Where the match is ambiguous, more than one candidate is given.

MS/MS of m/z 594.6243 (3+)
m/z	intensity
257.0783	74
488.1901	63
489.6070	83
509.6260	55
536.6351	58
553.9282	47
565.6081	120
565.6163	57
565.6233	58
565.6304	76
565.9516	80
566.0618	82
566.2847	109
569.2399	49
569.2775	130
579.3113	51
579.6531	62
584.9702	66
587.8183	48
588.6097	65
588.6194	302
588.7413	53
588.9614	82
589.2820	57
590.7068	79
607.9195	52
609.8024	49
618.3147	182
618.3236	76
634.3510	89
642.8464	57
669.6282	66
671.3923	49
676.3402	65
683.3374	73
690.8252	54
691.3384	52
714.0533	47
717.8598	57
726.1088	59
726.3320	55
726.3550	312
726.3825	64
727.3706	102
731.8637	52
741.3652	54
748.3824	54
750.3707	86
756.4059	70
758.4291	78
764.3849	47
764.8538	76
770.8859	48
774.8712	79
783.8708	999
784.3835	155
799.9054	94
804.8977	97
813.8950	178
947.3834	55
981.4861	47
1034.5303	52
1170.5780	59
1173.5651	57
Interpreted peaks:
758.4291  y6
618.3236  y10²⁺
726.3550  y12²⁺
783.8708  y13²⁺
565.6163  y14³⁺
690.8252  b12²⁺
813.8950  b14²⁺
609.8024  y10-NH3²⁺
774.8712  y13-H2O²⁺
804.8977  b14-H2O²⁺
588.6194  precursor-H2O³⁺
565.9516  y14³⁺ M+1
566.2847  y14³⁺ M+2
Peptide: SKDSEGSWFRSLFVH, 0.90
Elemental formula: C81H116N22O24
Calculated monoisotopic mass: 1780.8533 Da
Precursor mass error: -1.2 ppm
Protein: Protein NipSnap homolog 1 (Nipsnap1, O55125)
Location: 36-50
Protein's organism: Mus musculus

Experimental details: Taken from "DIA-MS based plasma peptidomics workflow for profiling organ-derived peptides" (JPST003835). Taxonomy: Mus musculus. Recorded for this sample: material: liver; extract: endogenous peptide extract. A protease was not used on the sample before the peptides were measured. MS instrument: timsTOF HT.